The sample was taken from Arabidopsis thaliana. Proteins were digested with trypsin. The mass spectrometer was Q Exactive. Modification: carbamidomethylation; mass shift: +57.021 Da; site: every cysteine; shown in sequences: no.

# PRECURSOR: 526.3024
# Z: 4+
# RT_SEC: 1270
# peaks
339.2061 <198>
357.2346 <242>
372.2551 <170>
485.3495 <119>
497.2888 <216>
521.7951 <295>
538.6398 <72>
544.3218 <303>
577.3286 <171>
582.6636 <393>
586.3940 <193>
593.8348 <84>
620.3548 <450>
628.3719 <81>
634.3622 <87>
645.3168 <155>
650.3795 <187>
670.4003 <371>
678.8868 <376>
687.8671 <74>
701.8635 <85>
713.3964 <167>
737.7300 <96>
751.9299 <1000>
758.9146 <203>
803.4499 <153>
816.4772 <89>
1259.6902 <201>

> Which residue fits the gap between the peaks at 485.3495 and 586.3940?
Taking the difference yields 101.0445, in agreement with threonine (T), residue mass 101.0477.

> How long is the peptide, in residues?
It has 18 residues.

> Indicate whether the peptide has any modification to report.
Yes, specifically deamidation on N4.

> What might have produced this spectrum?
DKLN[+0.9840]KYGRPLLGCTIKPK
Estimated confidence: 90%

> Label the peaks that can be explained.
m/z 339.2061: b3-H2O
m/z 372.2551: y3
m/z 485.3495: y4
m/z 521.7951: prec-H2O 4+
m/z 544.3218: y14 3+
m/z 582.6636: y15 3+
m/z 586.3940: y5
m/z 593.8348: b10 2+
m/z 620.3548: b16 3+
m/z 650.3795: b11 2+
m/z 670.4003: y12 2+
m/z 678.8868: b12 2+
m/z 751.9299: y13 2+
m/z 758.9146: b13 2+
m/z 803.4499: y7

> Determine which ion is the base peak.
The m/z 751.9299 peak is y13 2+, meaning the last 13 residues (YGRPLLGCTIKPK), charge 2+.

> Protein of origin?
Ribulose bisphosphate carboxylase large chain (rbcL, O03042), residues 160 to 177 (shared; other genes: 1).

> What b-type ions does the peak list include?
b10, b11, b12, b13 and b16.

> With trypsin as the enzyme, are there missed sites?
Missed cleavage count: 2; located after K2 and K5.